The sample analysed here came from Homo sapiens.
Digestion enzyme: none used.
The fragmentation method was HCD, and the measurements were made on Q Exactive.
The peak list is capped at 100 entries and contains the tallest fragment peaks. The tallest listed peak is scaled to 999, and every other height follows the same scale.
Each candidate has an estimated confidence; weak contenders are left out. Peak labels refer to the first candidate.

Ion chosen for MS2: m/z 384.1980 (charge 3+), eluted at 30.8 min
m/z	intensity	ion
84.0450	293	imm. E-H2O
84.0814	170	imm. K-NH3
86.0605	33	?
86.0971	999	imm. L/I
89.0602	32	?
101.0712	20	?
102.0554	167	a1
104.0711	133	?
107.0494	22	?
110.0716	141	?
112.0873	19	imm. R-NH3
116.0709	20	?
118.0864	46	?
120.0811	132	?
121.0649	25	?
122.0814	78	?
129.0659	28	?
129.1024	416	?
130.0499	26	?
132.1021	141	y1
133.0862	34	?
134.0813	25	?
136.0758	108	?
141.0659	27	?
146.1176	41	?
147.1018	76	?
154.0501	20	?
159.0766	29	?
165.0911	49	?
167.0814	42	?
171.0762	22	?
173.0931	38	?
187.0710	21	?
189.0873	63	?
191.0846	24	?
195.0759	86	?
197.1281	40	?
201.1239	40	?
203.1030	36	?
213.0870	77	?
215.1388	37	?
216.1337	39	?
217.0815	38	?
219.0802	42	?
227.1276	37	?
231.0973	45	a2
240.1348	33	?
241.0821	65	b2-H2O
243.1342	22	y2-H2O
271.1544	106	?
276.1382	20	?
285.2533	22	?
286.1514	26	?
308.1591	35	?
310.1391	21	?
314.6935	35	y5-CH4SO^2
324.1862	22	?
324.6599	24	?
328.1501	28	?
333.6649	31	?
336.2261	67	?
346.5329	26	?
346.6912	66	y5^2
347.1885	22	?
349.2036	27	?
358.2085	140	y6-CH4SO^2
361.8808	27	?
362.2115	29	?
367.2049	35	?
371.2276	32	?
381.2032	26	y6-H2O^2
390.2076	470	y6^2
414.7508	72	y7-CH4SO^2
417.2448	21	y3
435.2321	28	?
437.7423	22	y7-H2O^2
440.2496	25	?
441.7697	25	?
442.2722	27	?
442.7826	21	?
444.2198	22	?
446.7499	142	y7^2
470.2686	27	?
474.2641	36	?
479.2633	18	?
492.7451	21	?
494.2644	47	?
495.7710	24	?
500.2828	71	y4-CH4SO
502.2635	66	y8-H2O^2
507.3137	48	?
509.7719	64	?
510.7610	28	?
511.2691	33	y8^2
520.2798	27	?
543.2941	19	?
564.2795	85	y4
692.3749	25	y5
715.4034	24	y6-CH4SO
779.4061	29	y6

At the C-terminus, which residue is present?
L/I = leucine or isoleucine.

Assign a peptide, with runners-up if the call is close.
EEISKM[+15.9949]REL (confidence 99%)

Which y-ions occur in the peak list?
y1, y3, y4, y5, y6, y7 and y8.

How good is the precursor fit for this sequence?
Against the calculated m/z of 384.1973, the error is +1.9 ppm.